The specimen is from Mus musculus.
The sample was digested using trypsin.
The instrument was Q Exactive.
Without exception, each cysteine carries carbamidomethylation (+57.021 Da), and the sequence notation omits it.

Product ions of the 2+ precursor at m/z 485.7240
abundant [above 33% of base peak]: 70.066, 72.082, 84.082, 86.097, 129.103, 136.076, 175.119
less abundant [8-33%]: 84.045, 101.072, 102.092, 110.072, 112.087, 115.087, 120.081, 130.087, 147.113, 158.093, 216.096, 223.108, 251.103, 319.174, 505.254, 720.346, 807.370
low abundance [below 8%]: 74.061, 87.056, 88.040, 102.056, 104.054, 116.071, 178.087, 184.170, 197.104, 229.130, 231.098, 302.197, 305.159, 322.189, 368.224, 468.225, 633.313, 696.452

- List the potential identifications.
  YSSQWSGR
ID confidence: 0.99

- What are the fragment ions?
  175.119 y1 | 319.174 y3 | 505.254 y4 | 633.313 y5 | 720.346 y6 | 251.103 b2 | 158.093 y1-NH3 | 223.108 a2 | 84.045 imm(Q-NH3) | 101.072 imm(Q) | 112.087 imm(R-NH3) | 136.076 imm(Y)

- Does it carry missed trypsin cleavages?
  Missed sites: 0.

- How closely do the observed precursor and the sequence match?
  Taking 485.7225 as the calculated m/z, the error equals +3.1 ppm.